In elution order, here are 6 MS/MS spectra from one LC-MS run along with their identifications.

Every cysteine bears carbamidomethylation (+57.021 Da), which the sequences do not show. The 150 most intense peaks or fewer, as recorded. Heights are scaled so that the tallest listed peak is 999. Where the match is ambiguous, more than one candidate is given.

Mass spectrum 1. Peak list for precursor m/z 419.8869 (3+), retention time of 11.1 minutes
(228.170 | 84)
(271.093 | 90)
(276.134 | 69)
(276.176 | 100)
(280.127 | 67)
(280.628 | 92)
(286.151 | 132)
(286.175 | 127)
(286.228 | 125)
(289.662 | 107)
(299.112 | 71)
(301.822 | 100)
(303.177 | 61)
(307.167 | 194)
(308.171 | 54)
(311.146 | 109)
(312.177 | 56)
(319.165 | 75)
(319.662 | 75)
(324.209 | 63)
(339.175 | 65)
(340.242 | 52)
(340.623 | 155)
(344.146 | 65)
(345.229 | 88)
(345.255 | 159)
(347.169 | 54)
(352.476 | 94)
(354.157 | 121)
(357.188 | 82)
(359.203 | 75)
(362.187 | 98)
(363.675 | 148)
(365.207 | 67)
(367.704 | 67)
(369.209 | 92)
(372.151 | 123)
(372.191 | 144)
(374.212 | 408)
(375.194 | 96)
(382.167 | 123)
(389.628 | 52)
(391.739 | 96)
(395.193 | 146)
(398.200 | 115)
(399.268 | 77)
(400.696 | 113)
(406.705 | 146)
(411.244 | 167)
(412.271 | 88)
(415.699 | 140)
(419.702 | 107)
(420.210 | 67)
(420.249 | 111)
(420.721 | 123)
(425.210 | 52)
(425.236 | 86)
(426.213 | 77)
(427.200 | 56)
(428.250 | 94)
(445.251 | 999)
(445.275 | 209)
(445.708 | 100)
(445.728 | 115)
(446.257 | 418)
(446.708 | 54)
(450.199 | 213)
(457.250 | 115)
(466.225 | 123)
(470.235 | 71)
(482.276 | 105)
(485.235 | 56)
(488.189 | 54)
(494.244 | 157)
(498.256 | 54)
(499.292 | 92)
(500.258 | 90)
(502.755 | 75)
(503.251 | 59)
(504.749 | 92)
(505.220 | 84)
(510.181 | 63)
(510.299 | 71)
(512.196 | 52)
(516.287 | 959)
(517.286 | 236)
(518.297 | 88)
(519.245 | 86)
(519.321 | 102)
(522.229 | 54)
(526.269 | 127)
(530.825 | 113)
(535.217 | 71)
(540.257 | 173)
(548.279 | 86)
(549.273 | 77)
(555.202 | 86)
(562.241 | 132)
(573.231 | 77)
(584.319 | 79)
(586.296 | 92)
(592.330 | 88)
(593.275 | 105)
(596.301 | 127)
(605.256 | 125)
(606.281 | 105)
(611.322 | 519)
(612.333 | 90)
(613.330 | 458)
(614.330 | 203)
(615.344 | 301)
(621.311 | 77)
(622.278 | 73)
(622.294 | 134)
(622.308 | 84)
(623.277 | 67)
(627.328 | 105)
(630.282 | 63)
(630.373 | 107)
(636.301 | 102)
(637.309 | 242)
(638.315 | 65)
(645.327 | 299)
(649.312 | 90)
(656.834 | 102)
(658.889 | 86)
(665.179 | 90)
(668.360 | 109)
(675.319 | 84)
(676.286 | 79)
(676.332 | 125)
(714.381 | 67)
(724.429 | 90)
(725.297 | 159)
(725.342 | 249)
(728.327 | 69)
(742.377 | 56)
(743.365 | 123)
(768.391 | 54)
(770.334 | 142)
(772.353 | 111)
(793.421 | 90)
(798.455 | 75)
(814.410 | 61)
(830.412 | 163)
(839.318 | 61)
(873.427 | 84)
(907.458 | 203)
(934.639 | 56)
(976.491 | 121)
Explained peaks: y2 +QR (303.177); y3 +A (374.212); y4 +A (445.251); y5 +A (516.287); y6 +E (645.327); y8 +AN (830.412); b4 (428.250); b5 +A (499.292); b6 +N (613.330); b6++ (307.167); b7 +E (742.377); y2-NH3 (286.151); y3-NH3 (357.188); y6-H2O (627.328); y8-H2O++ (406.705); b6-NH3 (596.301); b7-NH3 (725.342); b8-H2O++ (398.200); a7 (714.381); int. ADAN (372.151); y5 iso1 (517.286); b6 iso1 (614.330)
ID: KIADANEAAAQR - 99%
Modifications: none | Share of listed intensity explained: 29%

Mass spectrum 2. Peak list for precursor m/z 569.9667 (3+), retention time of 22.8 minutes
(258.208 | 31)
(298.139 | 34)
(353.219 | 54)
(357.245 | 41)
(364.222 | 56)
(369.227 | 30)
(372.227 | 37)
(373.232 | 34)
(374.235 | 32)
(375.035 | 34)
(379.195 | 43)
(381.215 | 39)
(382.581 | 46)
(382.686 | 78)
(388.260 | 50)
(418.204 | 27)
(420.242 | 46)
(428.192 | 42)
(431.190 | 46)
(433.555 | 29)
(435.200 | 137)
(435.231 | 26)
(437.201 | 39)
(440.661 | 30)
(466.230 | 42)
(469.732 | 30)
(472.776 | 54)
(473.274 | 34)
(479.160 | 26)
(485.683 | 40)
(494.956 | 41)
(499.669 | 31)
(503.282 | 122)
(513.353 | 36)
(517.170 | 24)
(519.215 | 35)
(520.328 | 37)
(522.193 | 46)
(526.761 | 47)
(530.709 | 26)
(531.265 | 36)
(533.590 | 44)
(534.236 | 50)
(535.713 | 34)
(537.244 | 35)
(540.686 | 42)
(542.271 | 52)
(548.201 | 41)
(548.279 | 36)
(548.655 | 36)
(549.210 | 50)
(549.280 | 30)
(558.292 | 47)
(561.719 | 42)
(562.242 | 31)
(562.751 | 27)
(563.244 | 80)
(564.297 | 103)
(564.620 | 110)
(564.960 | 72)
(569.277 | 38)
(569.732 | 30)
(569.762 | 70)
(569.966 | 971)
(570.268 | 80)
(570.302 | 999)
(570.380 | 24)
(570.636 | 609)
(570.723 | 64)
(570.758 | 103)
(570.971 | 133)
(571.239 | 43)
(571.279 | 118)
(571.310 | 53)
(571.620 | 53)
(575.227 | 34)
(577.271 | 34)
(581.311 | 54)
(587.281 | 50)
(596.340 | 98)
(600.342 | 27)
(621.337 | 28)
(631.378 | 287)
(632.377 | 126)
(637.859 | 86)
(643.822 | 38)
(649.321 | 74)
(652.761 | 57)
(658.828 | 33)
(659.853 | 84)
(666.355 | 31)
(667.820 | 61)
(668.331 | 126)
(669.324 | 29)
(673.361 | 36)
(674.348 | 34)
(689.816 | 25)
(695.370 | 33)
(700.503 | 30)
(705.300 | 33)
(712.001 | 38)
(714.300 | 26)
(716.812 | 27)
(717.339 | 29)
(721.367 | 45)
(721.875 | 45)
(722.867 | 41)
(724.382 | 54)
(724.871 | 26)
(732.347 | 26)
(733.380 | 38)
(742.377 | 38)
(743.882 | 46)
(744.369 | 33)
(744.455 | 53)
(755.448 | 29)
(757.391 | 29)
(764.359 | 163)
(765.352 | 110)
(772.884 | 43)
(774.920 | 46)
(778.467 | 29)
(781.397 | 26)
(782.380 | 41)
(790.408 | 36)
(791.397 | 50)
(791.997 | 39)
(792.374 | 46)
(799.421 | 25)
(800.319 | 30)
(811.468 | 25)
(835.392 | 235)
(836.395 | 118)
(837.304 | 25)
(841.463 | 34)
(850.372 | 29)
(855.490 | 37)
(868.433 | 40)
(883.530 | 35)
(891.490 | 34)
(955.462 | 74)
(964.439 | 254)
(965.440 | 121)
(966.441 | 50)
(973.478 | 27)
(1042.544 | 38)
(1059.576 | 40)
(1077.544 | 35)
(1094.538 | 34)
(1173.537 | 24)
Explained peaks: y4 (503.282); y5 +K (631.378); y6 +I (744.455); y8++ +AE (472.776); y9 +D (1059.576); b3 +YRD (435.200); b4 +L (548.279); b5 +T (649.321); b6 +D (764.359); b6++ (382.686); b7 +A (835.392); b7++ (418.204); b8 +E (964.439); b9 +I (1077.544); b11++ +KE (667.820); b12++ +L (724.382); b13++ +N (781.397); y6-NH3++ (364.222); y7-H2O (855.490); y9-NH3 (1042.544); b4-NH3 (531.265); b11-H2O++ (658.828); b13-NH3++ (772.884); a5 (621.337); precursor-NH3+++ (564.297); precursor+++ (569.966); y8++ iso1 (473.274); precursor+++ iso1 (570.302); precursor+++ iso2 (570.636); precursor+++ iso3 (570.971); y5 iso1 (632.377); b7 iso1 (836.395); b8 iso1 (965.440); b8 iso2 (966.441)
ID: YRDLTDAEIKELNK - 99%
Modifications: none | Share of listed intensity explained: 51%

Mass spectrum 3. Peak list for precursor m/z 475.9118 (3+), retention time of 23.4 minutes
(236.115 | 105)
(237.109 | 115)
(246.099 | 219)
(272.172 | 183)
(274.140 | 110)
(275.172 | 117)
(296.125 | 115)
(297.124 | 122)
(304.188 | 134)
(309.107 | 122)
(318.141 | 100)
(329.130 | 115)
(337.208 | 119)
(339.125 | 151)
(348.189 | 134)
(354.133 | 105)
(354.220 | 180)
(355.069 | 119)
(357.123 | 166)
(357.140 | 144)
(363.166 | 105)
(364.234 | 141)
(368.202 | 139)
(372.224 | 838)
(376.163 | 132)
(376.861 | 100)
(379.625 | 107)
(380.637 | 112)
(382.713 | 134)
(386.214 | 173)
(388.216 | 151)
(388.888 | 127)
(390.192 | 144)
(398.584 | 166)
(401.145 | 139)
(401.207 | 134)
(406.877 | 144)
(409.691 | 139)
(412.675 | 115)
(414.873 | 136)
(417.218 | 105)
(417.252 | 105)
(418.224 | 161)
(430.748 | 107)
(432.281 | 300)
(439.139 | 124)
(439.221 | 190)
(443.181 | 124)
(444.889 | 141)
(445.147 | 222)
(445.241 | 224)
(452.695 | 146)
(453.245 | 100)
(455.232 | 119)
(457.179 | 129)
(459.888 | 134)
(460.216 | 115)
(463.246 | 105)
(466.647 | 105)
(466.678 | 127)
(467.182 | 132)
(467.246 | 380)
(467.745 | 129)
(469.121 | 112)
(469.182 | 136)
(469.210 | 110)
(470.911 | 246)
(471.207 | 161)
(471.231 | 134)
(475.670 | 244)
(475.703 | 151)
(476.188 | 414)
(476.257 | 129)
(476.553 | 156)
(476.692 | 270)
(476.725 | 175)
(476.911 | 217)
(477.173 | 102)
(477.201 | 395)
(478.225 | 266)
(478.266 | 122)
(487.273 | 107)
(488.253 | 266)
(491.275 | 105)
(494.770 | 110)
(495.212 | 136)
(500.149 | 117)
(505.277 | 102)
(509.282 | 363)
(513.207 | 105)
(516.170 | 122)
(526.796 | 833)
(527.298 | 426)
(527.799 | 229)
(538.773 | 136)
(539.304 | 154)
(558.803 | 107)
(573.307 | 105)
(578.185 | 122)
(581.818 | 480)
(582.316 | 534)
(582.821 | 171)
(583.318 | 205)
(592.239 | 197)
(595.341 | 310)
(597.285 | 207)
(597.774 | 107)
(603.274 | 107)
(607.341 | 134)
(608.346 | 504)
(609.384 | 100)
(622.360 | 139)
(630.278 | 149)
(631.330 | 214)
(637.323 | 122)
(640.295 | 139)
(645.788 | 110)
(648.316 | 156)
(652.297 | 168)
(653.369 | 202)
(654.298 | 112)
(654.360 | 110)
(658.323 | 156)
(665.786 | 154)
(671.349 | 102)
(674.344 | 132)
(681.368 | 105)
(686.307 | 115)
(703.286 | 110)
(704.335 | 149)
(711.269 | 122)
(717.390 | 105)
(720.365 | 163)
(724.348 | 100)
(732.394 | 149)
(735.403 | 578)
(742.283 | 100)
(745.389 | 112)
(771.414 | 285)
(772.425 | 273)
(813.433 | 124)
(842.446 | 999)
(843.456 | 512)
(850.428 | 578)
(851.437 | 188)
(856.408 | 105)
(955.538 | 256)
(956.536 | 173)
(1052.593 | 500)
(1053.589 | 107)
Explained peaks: y3 +GAK (275.172); y4 +P (372.224); y5 +H (509.282); y6 +V (608.346); y7 +Y (771.414); y7++ (386.214); y8 +A (842.446); y9 +L (955.538); y9++ (478.266); y10 +P (1052.593); y10++ (526.796); b4 (471.207); y11-NH3++ (582.316); b3-NH3 (357.123); b6-H2O (637.323); int. LAY (348.189); int. PLAY (445.241); int. NQPL (453.245); int. AYVH (471.231); int. PLAYVH (681.368); y10++ iso1 (527.298); y10++ iso2 (527.799); y11-NH3++ iso1 (582.821); y11-NH3++ iso2 (583.318); y8 iso1 (843.456); y9 iso1 (956.536); y10 iso1 (1053.589)
ID: MNQPLAYVHPGAK - 99%
Modifications: none | Share of listed intensity explained: 30%

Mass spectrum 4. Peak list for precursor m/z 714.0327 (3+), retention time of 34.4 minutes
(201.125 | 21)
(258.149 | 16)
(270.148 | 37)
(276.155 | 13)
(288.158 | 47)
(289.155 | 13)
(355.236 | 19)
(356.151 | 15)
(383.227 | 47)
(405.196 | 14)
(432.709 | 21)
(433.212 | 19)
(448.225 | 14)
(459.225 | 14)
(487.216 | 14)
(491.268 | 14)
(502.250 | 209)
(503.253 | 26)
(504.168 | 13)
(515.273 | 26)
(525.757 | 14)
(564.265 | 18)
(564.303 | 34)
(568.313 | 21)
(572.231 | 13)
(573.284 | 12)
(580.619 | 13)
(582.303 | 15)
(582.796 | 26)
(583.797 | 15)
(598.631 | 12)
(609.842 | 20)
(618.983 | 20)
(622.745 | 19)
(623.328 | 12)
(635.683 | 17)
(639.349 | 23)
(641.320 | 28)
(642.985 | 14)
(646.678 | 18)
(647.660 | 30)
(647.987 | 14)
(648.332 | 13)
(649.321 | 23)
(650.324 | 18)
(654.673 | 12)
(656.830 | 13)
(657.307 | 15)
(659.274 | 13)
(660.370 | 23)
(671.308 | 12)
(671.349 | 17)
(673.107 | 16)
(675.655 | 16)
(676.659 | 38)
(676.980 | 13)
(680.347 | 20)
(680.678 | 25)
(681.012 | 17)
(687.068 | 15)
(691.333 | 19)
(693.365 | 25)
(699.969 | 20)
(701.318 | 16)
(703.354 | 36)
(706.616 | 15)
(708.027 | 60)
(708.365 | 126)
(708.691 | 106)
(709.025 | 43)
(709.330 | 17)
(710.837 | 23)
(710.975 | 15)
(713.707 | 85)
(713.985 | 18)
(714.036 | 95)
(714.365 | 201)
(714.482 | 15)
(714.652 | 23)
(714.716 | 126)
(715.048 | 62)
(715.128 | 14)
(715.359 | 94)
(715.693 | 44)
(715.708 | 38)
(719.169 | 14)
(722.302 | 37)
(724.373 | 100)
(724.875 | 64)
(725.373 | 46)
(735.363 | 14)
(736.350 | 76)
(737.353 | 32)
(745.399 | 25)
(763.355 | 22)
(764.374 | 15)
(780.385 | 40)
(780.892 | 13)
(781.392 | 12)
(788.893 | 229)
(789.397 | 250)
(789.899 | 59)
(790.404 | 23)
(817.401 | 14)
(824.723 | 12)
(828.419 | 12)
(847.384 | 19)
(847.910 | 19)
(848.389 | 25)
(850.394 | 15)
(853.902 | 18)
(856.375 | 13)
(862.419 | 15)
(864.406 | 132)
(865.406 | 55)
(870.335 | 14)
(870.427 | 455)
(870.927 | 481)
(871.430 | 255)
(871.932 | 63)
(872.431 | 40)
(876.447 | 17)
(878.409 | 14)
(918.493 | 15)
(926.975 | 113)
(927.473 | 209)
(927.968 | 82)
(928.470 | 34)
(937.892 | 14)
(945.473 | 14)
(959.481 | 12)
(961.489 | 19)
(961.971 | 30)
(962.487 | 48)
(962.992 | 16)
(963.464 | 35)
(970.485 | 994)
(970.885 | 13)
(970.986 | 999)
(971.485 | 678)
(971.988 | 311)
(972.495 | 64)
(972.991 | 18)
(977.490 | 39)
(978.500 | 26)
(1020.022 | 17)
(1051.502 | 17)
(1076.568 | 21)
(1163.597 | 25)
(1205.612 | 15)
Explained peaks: y2 +EK (276.155); y3 +E (405.196); y4 +P (502.250); y5 +F (649.321); y6 +S (736.350); y7 +Q (864.406); y7++ (432.709); y8 +I (977.490); y10++ +KL (609.842); y12++ +ND (724.373); y13++ +E (788.893); y14++ +Y (870.427); y15++ +L (926.975); y16++ +S (970.485); y17++ +V (1020.022); y17+++ (680.347); b2 +TV (201.125); b3 +S (288.158); b5 +LY (564.303); b9++ (525.757); b10 +L (1163.597); b10++ (582.303); y2-H2O (258.149); y7-NH3 (847.384); y8-H2O (959.481); y13-NH3++ (780.385); y16-H2O++ (961.489); y16-NH3++ (961.971); b3-H2O (270.148); b4-H2O (383.227); b10-H2O++ (573.284); precursor-H2O+++ (708.027); precursor-NH3+++ (708.365); precursor+++ (714.036); int. LIQ (355.236); int. ENDK (487.216); y7++ iso1 (433.212); y4 iso1 (503.253); y5 iso1 (650.324); y17+++ iso1 (680.678); y17+++ iso2 (681.012); precursor+++ iso1 (714.365); y12++ iso1 (724.875); y12++ iso2 (725.373); y6 iso1 (737.353); y13-NH3++ iso1 (780.892); y13-NH3++ iso2 (781.392); y13++ iso1 (789.397); y13++ iso2 (789.899); y13++ iso3 (790.404); y7 iso1 (865.406); y14++ iso1 (870.927); y14++ iso2 (871.430); y14++ iso3 (871.932); y15++ iso1 (927.473); y15++ iso2 (927.968); y15++ iso3 (928.470); y16++ iso1 (970.986); y16++ iso2 (971.485); y16++ iso3 (971.988); y8 iso1 (978.500)
ID: TVSLYENDKLIQSFPEEK - 99%
Modifications: none | Share of listed intensity explained: 77%

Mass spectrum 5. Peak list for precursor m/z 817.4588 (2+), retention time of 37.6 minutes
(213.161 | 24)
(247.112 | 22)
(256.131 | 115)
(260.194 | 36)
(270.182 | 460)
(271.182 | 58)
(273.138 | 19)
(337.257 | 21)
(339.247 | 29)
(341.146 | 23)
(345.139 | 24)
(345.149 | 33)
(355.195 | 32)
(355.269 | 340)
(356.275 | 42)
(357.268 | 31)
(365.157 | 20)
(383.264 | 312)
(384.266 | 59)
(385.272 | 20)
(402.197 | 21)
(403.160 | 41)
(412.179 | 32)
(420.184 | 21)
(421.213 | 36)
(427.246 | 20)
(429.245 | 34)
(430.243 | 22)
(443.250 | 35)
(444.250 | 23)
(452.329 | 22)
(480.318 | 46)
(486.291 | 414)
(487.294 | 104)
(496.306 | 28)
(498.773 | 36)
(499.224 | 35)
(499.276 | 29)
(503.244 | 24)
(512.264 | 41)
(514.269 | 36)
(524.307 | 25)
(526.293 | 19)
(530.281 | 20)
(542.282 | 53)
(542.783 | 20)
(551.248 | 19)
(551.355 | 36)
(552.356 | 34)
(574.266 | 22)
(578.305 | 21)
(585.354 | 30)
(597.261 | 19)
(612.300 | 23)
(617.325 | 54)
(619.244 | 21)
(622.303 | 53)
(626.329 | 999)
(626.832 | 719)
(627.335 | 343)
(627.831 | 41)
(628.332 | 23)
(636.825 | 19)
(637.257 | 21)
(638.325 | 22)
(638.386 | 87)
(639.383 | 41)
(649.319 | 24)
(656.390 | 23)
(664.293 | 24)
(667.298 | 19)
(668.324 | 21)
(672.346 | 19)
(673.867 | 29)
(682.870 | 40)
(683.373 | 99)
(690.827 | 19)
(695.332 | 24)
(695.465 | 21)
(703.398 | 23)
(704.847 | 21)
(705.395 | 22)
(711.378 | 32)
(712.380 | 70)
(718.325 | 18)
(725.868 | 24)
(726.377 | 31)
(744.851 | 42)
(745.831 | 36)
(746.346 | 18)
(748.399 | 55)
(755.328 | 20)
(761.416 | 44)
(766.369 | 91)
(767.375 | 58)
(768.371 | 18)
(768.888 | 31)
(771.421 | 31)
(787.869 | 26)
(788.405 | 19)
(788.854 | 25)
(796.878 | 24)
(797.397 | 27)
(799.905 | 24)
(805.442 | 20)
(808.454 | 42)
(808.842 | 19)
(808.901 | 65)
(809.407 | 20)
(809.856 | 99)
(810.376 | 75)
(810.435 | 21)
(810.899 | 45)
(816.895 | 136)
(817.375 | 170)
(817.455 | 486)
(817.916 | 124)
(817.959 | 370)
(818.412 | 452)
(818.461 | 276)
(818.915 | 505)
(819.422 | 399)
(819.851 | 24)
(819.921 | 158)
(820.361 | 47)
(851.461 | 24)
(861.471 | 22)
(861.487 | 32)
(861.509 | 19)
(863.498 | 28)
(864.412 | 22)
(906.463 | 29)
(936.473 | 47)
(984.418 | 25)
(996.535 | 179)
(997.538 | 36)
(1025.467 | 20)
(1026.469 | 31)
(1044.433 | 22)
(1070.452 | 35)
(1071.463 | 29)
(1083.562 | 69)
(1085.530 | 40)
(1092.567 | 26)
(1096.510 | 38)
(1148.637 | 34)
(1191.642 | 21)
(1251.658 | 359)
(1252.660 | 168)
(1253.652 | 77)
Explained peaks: y2 +IK (260.194); y4 +PE (486.291); y5 +V (585.354); y6 +A (656.390); y7 +D (771.421); y9 +PQ (996.535); y9++ (498.773); y10 +S (1083.562); y10++ (542.282); y12 +PA (1251.658); y12++ (626.329); y13++ +L (682.870); y14++ +G (711.378); b2 +LV (213.161); b3 +G (270.182); b4 +L (383.264); b5 +P (480.318); b6 +A (551.355); b7 +S (638.386); b9 +PQ (863.498); b12 +DAV (1148.637); y12-H2O++ (617.325); y13-H2O++ (673.867); a4 (355.269); precursor-H2O++ (808.454); precursor++ (817.455); int. PAS (256.131); int. PQD (341.146); int. PQDA (412.179); a4 iso1 (356.275); b4 iso1 (384.266); b4 iso2 (385.272); y4 iso1 (487.294); y9++ iso1 (499.276); y10++ iso1 (542.783); y12++ iso1 (626.832); y12++ iso2 (627.335); y12++ iso3 (627.831); precursor++ iso1 (817.959); precursor++ iso2 (818.461); y9 iso1 (997.538); y12 iso1 (1252.660)
ID: LVGLPASPQDAVPEIK - 99%
Modifications: none | Share of listed intensity explained: 57%

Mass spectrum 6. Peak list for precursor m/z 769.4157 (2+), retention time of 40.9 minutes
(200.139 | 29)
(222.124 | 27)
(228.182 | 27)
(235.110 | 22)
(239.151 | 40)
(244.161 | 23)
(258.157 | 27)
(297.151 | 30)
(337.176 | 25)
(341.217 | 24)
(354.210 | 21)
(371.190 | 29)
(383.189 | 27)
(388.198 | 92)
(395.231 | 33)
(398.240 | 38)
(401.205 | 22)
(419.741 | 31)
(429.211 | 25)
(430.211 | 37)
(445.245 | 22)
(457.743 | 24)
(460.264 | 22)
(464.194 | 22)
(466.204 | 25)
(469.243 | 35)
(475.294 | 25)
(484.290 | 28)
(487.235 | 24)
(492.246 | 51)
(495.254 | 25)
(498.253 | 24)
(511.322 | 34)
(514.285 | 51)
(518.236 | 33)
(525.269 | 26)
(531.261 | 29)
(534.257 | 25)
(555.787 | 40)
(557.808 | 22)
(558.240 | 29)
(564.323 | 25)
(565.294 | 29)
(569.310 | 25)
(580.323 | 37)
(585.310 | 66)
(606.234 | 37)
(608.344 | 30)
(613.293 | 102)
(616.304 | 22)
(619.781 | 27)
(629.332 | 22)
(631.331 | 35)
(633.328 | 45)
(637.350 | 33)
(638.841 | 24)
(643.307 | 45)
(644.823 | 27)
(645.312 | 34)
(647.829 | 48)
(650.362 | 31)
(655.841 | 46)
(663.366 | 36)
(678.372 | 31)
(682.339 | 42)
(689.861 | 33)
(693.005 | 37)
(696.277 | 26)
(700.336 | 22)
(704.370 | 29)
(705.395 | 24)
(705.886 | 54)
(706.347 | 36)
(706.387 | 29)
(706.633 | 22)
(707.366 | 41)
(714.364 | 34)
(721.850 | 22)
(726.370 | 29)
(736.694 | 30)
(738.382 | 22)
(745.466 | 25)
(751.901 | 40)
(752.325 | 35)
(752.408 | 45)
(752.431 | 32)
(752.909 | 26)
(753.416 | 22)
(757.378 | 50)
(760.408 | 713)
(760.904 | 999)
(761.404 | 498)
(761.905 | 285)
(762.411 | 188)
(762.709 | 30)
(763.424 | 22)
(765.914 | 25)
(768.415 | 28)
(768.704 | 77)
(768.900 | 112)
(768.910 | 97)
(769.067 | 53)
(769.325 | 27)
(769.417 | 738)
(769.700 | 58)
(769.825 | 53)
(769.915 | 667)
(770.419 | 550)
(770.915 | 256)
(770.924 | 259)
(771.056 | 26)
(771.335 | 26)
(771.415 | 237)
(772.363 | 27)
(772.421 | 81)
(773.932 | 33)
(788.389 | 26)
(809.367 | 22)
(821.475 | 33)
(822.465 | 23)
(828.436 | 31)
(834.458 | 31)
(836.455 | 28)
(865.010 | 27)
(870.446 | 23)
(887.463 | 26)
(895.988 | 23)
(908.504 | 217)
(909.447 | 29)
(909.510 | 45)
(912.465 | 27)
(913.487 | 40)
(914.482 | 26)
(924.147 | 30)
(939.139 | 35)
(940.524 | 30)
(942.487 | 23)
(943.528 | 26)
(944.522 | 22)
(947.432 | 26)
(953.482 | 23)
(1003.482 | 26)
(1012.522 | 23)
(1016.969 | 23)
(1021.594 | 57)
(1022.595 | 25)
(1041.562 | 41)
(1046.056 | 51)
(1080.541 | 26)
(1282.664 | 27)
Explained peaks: y3 +TFK (395.231); y5 +LE (637.350); y7 +AL (821.475); y8 +S (908.504); y9 +I (1021.594); y12++ +KME (705.395); b3 +QKM (388.198); b7 (788.389); b2-H2O (239.151); b5-NH3 (613.293); b6-NH3 (700.336); precursor-H2O++ (760.408); precursor-NH3++ (760.904); precursor++ (769.417); precursor-NH3++ iso1 (761.404); precursor-NH3++ iso2 (761.905); precursor-NH3++ iso3 (762.411); precursor++ iso1 (769.915); precursor++ iso2 (770.419); precursor++ iso3 (770.915); precursor++ iso3 (770.924); y8 iso1 (909.510); y9 iso1 (1022.595)
ID: QKMEISALLETFK - 99%
Modifications: none | Share of listed intensity explained: 57% | From protein: Acetolactate synthase small subunit (NU08_2232, A0A444VYS1)

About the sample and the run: Origin (species): Flavobacterium sp. F52. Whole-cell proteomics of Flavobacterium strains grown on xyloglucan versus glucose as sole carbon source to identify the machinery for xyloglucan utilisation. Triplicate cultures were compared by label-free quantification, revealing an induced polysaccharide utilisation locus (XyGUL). Cultures harvested at mid-late growth, lysed by boiling in LDS buffer, single SDS-PAGE gel band excised, reduced/alkylated, trypsin digested; nanoLC-ESI-MS/MS on Orbitrap Fusion, 60 min gradient, 25 cm column; MaxQuant LFQ. Conditions of this sample: strain: DSM2064 (UW101); material: whole cells; medium: minimal A medium with xyloglucan. The protein sample was treated with trypsin for digestion. Instrument for these spectra: Orbitrap Fusion.